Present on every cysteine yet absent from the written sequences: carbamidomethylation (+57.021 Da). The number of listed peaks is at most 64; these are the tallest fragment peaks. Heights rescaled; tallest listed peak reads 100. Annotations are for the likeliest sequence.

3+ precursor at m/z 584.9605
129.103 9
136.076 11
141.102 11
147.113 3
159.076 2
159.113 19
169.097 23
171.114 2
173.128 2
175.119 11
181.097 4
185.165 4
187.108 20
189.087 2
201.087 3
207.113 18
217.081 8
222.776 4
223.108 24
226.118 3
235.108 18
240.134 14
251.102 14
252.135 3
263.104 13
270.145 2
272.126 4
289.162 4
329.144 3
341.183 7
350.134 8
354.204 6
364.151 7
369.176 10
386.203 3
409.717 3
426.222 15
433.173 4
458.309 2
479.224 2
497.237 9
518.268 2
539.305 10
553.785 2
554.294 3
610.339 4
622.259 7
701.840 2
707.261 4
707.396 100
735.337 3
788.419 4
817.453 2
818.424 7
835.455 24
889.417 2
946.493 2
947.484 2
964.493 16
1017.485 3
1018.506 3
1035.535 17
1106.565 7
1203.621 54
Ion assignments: 175.119 y1 +R, 289.162 y2 +N, 426.222 y3 +H, 539.305 y4 +L, 610.339 y5 +A, 707.396 y6 +P, 354.204 y6++, 835.455 y7 +Q, 964.493 y8 +E, 1035.535 y9 +A, 518.268 y9++, 1106.565 y10 +A, 553.785 y10++, 1203.621 y11 +P, 187.108 b2 +VS, 818.424 y7-NH3, 409.717 y7-NH3++, 946.493 y8-H2O, 1018.506 y9-NH3, 701.840 y13-NH3++, 169.097 b2-H2O, 159.113 a2, 189.087 int(DT-CO), 201.087 int(AE), 207.113 int(SF-CO), 217.081 int(DT), 226.118 int(QP), 235.108 int(SF), 240.134 int(PAA), 252.135 int(TPA-H2O), 263.104 int(FD), 270.145 int(TPA), 272.126 int(AAE), 329.144 int(AEQ), 341.183 int(TPAA), 350.134 int(SFD), 364.151 int(FDT), 369.176 int(PAAE), 497.237 int(PAAEQ)
Candidate sequences:
1. VSFDTPAAEQPALHNR [99%]
Mods: none | Matched intensity: 79% | Bond coverage: 12 of 15 | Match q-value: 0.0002 | Neutral mass: 1751.860 Da | Stretches of unproven order: V1-S2, F3-T5

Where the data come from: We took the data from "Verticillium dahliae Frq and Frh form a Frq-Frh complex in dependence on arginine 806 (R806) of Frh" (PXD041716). Species of origin: Verticillium dahliae JR2. Experimental condition: strain: JR2; material: mycelium; medium: simulated xylem medium; time: 2 days; extract: GFP pull-down eluate. Proteolysis: trypsin. Mass spectrometer: Q Exactive HF. Charge deconvolution was applied to those fragments whose charge was readable.